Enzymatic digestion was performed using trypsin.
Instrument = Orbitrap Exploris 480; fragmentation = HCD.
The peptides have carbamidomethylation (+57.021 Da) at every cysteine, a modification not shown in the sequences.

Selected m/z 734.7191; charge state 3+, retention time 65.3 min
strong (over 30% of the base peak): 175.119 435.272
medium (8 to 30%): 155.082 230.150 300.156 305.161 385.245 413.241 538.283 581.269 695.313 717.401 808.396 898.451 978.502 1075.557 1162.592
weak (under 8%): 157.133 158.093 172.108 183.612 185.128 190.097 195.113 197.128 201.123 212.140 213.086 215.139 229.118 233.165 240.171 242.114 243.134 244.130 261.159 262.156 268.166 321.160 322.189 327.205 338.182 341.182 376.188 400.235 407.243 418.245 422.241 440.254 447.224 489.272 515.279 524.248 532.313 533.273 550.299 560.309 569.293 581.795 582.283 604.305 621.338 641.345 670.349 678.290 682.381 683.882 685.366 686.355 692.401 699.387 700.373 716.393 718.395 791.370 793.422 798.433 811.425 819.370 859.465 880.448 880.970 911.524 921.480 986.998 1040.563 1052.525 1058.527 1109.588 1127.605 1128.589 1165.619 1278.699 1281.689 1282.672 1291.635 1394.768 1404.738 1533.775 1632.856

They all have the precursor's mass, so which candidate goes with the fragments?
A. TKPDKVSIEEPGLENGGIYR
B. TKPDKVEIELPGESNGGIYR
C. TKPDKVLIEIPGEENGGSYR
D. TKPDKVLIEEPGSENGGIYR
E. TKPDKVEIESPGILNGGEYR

TKPDKVEIESPGILNGGEYR, listed as E. b and y ions matched in the spectrum: 16 for A, 14 for B, 7 for C, 9 for D and 26 for E.

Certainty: 99%
Identified fragments:
ion	m/z
y1	175.119
y2	338.182
y4	524.248
y5	581.269
y6	695.313
y7	808.396
y8	921.480
y9	978.502
y10	1075.557
y10 2+	538.283
y11	1162.592
y11 2+	581.795
y12	1291.635
y13	1404.738
y14	1533.775
y16 2+	880.970
y18 2+	986.998
b2	230.150
b3	327.205
b7	798.433
b8	911.524
b9	1040.563
b10	1127.605
b12	1281.689
b12 2+	641.345
b13	1394.768
y1-NH3	158.093
y2-NH3	321.160
y6-NH3	678.290
y7-NH3	791.370
y10-NH3	1058.527
b2-H2O	212.140
b10-H2O	1109.588
b11-NH3 2+	604.305
b17-H2O 2+	859.465
int. PG	155.082
int. VE-CO	201.123
int. PD	213.086
int. EI-CO	215.139
int. VE	229.118
int. SPG	242.114
int. EI	243.134
int. DK	244.130
int. PGI	268.166
int. KPD	341.182
int. PDKV	440.254
int. PDKVE	569.293
int. PDKVEI	682.381